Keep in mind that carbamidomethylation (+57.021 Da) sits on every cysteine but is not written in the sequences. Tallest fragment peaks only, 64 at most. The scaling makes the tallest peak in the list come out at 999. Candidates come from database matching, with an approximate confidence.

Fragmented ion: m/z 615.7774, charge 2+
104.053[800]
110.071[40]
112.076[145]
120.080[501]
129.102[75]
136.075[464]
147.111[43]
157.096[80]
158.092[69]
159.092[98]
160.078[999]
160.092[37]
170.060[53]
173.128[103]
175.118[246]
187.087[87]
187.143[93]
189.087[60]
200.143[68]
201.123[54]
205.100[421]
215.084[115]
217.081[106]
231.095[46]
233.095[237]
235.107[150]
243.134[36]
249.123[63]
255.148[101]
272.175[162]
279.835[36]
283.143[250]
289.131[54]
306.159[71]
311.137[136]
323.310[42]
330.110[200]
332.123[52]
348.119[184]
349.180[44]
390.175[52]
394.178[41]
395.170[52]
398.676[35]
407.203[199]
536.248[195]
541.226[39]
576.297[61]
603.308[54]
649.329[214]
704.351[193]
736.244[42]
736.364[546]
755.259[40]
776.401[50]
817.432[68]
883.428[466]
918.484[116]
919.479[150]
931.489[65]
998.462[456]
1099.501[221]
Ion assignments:
175.118	y(1)
306.159	y(2)
407.203	y(3)
536.248	y(4)
649.329	y(5)
736.364	y(6)
883.428	y(7)
998.462	y(8)
1099.501	y(9)
233.095	b(2)
348.119	b(3)
158.092	y(1)-NH3
289.131	y(2)-NH3
390.175	y(3)-NH3
215.084	b(2)-H2O
330.110	b(3)-H2O
205.100	a(2)
173.128	int(SL-CO)
189.087	int(TD-CO)
201.123	int(SL)
217.081	int(TD)
231.095	int(ET)
235.107	int(FS)
243.134	int(LE)
104.053	Imm-M
120.080	Imm-F
Match: MTDFSLETMR
Conf.: 0.99
Mods: none; Molecular formula: C51H83N13O18S2; Theoretical neutral mass: 1229.5420 Da; Share of listed intensity explained: 58%; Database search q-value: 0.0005; Residues the ladder does not order: none

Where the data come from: The enzyme used for digestion was trypsin. Instrument = Q Exactive; fragmentation = HCD.